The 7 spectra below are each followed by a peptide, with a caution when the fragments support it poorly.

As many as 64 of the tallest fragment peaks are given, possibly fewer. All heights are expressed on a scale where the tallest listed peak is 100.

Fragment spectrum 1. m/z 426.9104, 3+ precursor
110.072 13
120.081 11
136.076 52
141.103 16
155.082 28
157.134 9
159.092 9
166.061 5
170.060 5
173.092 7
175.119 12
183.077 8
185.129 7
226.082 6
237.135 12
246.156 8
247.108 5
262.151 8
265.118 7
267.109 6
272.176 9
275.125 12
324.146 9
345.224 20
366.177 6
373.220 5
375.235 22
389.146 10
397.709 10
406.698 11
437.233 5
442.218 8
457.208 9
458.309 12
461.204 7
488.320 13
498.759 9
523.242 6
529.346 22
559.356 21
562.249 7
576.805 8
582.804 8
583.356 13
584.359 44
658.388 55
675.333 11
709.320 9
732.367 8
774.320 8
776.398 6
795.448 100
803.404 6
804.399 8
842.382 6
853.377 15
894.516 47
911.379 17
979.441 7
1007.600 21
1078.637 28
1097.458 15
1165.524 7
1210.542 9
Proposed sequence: none found

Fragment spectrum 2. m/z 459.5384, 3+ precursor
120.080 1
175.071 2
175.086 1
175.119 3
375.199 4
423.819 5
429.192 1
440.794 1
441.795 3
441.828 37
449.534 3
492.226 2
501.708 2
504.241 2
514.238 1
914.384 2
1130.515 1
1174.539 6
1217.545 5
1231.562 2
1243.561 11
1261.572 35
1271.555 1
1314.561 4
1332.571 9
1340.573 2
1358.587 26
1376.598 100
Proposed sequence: DSFLASLTEAER + a calcium ion in place of two protons (+37.947 Da) (site open) (probable)
Assignments: 120.080 is F immonium | 175.071 is a2 | 175.119 is y1 | 375.199 is y3 | 514.238 is y9²⁺ | 914.384 is y8 | 1174.539 is y10 | 1243.561 is y11-H2O | 1261.572 is y11 | 1376.598 is parent

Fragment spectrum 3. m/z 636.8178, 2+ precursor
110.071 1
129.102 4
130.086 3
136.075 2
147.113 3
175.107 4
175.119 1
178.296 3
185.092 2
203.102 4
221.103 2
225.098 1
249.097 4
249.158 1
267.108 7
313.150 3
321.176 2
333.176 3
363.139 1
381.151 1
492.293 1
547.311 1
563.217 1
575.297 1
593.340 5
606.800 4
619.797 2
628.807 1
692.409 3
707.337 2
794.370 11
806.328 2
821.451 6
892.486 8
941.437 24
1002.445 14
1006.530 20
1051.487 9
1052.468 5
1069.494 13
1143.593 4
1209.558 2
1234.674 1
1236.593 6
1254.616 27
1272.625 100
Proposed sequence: no reliable match

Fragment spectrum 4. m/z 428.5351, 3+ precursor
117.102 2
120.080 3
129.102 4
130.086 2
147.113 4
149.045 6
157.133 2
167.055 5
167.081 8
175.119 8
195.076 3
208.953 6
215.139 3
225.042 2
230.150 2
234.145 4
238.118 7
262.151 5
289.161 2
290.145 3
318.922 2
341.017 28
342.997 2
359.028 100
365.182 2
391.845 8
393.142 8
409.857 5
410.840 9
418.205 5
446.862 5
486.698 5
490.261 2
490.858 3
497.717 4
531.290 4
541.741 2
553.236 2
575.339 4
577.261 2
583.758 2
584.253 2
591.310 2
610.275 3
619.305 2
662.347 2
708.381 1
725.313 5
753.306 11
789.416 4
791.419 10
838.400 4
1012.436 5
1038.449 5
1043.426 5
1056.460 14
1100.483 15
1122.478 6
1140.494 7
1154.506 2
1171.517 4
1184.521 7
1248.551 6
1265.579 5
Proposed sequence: VQAVSTELGGER with a calcium ion in place of two protons (+37.947 Da); the site is not settled (outside chance)
Assignments: 175.119 is y1 | 418.205 is y4 | 531.290 is y5 | 583.758 is y11-H2O²⁺ | 584.253 is y11-NH3²⁺ | 725.313 is a7 | 753.306 is b7 | 1038.449 is y10-H2O | 1056.460 is y10 | 1184.521 is y11

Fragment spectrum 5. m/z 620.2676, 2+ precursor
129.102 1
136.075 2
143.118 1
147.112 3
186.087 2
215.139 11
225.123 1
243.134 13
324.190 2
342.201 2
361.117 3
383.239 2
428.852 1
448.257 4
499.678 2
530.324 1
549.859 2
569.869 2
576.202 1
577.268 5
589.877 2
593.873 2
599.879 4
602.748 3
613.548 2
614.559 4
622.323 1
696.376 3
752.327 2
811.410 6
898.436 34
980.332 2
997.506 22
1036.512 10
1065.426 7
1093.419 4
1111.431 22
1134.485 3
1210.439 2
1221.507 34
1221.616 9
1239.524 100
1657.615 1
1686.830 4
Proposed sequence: GQNEDQNVGIK with a calcium ion in place of two protons (+37.947 Da); the site is not settled (uncertain)
Assignments: 129.102 is y1-H2O | 147.112 is y1 | 186.087 is b2 | 530.324 is y5 | 980.332 is b9 | 1065.426 is a10 | 1093.419 is b10 | 1239.524 is parent

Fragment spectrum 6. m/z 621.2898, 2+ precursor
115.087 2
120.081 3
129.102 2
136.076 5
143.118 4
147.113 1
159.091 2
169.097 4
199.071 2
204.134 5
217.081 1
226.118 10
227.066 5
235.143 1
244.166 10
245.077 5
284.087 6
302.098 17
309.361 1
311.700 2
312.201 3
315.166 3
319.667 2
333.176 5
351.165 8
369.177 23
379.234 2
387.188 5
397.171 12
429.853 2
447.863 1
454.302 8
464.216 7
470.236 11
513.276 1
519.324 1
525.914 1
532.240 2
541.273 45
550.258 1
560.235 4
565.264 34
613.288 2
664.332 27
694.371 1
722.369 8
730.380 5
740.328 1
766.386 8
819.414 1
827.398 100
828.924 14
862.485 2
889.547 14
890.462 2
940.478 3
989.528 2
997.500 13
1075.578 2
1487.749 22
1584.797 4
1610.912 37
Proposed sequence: no reliable match

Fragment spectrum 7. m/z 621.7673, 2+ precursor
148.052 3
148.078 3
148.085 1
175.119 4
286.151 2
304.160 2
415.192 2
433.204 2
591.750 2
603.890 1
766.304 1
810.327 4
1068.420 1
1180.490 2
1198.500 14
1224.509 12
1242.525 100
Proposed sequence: TNELKADEER with a calcium ion in place of two protons (+37.947 Da); the site is not settled (uncertain)
Assignments: 175.119 is y1 | 286.151 is y2-H2O | 304.160 is y2 | 415.192 is y3-H2O | 433.204 is y3 | 810.327 is b7 | 1068.420 is b9 | 1242.525 is parent

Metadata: Protein cleavage by trypsin. These spectra were measured on Orbitrap Fusion Lumos. Processing: isotope clusters collapsed and converted to charge 1; other peaks left as measured.